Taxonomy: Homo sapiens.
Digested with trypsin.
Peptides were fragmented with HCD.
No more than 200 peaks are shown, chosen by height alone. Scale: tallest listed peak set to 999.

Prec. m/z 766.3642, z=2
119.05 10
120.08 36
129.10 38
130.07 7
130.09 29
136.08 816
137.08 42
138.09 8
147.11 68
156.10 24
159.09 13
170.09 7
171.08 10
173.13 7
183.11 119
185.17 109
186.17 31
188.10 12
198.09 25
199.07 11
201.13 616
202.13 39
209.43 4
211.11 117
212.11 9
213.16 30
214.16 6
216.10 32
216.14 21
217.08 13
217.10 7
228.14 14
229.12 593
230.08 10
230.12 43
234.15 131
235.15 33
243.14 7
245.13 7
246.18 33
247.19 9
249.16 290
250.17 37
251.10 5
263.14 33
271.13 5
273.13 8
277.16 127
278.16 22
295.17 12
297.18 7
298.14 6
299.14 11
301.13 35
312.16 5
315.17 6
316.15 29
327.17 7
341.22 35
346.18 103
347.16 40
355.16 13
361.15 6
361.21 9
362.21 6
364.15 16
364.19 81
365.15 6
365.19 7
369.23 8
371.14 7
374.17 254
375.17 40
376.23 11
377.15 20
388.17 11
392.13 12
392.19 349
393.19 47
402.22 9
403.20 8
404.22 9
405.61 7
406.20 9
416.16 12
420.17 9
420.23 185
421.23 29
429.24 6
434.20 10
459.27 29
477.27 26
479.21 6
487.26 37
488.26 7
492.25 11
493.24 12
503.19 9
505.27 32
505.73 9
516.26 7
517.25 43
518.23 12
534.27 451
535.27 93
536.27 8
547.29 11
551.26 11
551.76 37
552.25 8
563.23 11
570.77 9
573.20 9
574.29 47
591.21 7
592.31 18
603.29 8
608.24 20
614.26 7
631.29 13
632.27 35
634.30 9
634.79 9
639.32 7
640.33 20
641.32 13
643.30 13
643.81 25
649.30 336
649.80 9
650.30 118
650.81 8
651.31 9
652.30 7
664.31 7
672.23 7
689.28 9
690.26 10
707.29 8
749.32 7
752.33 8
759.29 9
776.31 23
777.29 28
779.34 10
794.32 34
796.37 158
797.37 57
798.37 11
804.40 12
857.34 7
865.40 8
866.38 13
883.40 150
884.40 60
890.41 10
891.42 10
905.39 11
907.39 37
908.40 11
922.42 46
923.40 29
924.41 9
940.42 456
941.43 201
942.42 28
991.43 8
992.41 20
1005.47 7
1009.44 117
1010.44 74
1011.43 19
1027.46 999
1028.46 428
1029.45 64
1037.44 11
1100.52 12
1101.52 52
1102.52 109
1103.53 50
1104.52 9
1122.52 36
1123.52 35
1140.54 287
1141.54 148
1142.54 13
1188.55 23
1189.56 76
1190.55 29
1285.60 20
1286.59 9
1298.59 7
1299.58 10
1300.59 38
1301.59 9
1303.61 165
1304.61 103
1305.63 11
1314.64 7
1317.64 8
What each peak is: 1027.46: y9, 136.08: immonium Y, 201.13: a2, 229.12: b2, 940.42: y8, 534.27: y4, 1028.46: y9 isotope, 392.19: b3, 649.30: y5, 249.16: internal YL-CO, 1140.54: y10, 374.17: b3-H2O, 941.43: y8 isotope, 420.23: y3, 1303.61: y11, 796.37: y6, 883.40: y7, 1141.54: y10 isotope, 234.15: y2, 277.16: internal YL, 650.30: y5 isotope, 1009.44: y9-H2O, 211.11: b2-H2O, 1304.61: y11 isotope, 535.27: y4 isotope, 364.19: a3, 1010.44: y9-NH3, 147.11: y1, 884.40: y7 isotope, 797.37: y6 isotope, 393.19: b3 isotope, 574.29: b5-H2O, 922.42: y8-H2O, 230.12: b2 isotope, 517.25: y4-NH3, 137.08: immonium Y isotope, 375.17: b3-H2O isotope, 202.13: a2 isotope, 129.10: y1-H2O, 487.26: b4-H2O, 250.17: internal YL-CO isotope, 120.08: immonium F, 1122.52: y10-H2O, 632.27: y5-NH3, 301.13: internal NW, 1123.52: y10-H2O isotope, 235.15: internal VY-CO, 263.14: internal VY, 505.27: b4, 130.09: y1-NH3, 923.40: y8-NH3, 421.23: y3 isotope, 477.27: a4, 278.16: internal YL isotope, 216.14: y2-H2O, 1285.60: y11-H2O, 377.15: internal FN[+0.9840]N, 592.31: b5, 1142.54: y10 2nd isotope, 631.29: y5-H2O, 159.09: immonium W, 643.30: y11-H2O++, 866.38: y7-NH3, 416.16: internal N[+0.9840]NW, 798.37: y6 2nd isotope, 563.23: internal FN[+0.9840]NW, 376.23: internal VYL, 388.17: internal NWS, 230.08: internal N[+0.9840]N, 779.34: y6-NH3, 1286.59: y11-NH3, 570.77: y10++, 924.41: y8-NH3 isotope, 402.22: y3-H2O, 651.31: y5 2nd isotope, 503.19: internal N[+0.9840]NWS, 403.20: y3-NH3, 516.26: y4-H2O, 652.30: y5 3rd isotope, 365.19: a3 isotope, 488.26: b4-H2O isotope
Rank 1: EVYLSGSFN[+0.9840]NWSK
Reliability: high, 95%
Explained intensity: 81%; Taxon: Homo sapiens; Measured neutral mass: 1530.714 Da; Residues the ladder does not order: E1-V2